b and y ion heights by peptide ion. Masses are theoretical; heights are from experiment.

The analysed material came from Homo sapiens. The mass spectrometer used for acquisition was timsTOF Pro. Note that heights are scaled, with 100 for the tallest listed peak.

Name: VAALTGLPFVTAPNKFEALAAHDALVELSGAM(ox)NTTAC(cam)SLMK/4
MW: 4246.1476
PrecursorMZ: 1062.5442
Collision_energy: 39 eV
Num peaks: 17
278.1533 63 y2
456.2816 71 b5
513.3031 44 b6
586.7590 100 y10++
626.3872 76 b7
638.3000 81 y5
650.7883 81 y12++
694.3044 40 y13++
709.3372 39 y6
723.4399 80 b8
810.3848 72 y7
911.4325 8 y8
1025.4755 49 y9
1260.1865 34 b25++
1300.5695 66 y12
1309.7207 46 b26++
1474.3000 51 b29++

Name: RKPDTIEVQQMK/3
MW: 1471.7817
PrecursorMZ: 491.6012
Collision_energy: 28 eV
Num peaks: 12
470.2665 48 b8++
497.2831 65 b4
534.2704 100 y4
598.3251 58 b10++
598.3307 53 b5
633.3389 59 y5
711.4148 71 b6
762.3815 59 y6
840.4574 49 b7
875.4655 54 y7
939.5258 30 b8
976.5132 76 y8

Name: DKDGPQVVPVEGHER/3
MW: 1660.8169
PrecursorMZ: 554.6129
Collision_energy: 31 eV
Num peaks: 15
244.1292 14 b2
359.1561 11 b3
412.2065 3 y7++
416.1776 17 b4
461.7407 14 y8++
498.2419 28 y4
611.3091 13 b12++
627.2845 53 y5
641.2889 18 b6
726.3529 26 y6
740.3574 55 b7
823.4057 100 y7
839.4258 16 b8
922.4741 6 y8
936.4785 10 b9

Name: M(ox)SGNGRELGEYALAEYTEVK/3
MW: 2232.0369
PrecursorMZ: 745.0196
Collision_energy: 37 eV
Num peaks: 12
476.7529 23 y8++
641.2800 22 b12++
697.8221 15 b13++
733.3406 12 b14++
768.3774 34 y6
797.8619 15 b15++
839.4146 100 y7
952.4986 31 y8
971.4813 12 y17++
1281.5529 14 b12
1394.6368 9 b13
1465.6740 7 b14

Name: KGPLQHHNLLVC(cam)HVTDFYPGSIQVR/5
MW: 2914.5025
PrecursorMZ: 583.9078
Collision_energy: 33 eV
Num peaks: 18
378.7218 46 y7++
402.2459 36 y3
456.7436 32 b8++
513.2856 28 b9++
515.3300 25 y4
569.8276 40 b10++
602.3621 24 y5
619.3618 21 b11++
659.3835 100 y6
661.3781 48 b6
691.3591 17 y12++
756.4363 55 y7
767.9066 28 b13++
798.4370 21 b7
817.4409 29 b14++
925.4781 34 b16++
1025.5640 12 b9
1237.7164 17 b11

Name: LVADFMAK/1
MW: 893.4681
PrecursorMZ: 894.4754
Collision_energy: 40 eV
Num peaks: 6
349.1904 69 y3
496.2588 75 y4
546.2922 34 b5
611.2858 67 y5
677.3327 100 b6
682.3229 82 y6

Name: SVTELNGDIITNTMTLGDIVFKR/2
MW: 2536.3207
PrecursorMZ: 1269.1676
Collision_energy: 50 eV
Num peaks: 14
417.1980 8 b4
644.3250 36 b6
662.4348 92 y5
701.3464 56 b7
777.4617 100 y6
816.3734 34 b8
834.4832 40 y7
929.4575 95 b9
1042.5415 74 b10
1048.6150 72 y9
1143.5892 65 b11
1179.6554 75 y10
1358.6798 51 b13
1394.7461 35 y12

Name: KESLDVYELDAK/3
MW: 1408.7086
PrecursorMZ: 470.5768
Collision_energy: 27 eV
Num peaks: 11
333.1768 53 y3
446.2609 82 y4
458.2609 61 b4
539.2768 55 b9++
573.2878 67 b5
575.3035 45 y5
672.3563 100 b6
738.3668 35 y6
835.4196 55 b7
837.4352 64 y7
964.4622 33 b8

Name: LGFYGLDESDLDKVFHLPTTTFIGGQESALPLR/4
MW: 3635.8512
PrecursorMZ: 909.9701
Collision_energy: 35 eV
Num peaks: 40
288.2030 27 y2
318.1812 17 b3
385.2558 83 y3
393.2294 39 y7++
457.2587 59 y8++
481.2445 24 b4
485.7694 26 y9++
498.3398 61 y4
514.2802 68 y10++
538.2660 34 b5
569.3770 100 y5
570.8222 29 y11++
644.3564 22 y12++
651.3501 31 b6
656.4090 64 y6
694.8802 28 y13++
766.3770 13 b7
776.8801 22 b14++
785.4516 48 y7
844.4543 18 y16++
895.4196 11 b8
913.5101 48 y8
918.9438 10 b16++
969.5258 30 y18++
970.5316 27 y9
1027.5531 40 y10
1074.5360 7 b19++
1097.4786 26 b10
1125.0599 3 b20++
1140.6372 25 y11
1175.5837 58 b21++
1249.1179 77 b22++
1305.6599 35 b23++
1325.5896 10 b12
1334.1707 19 b24++
1362.6814 19 b25++
1371.7267 21 y25++
1388.7533 18 y13
1426.7107 13 b26++
1489.8009 17 y14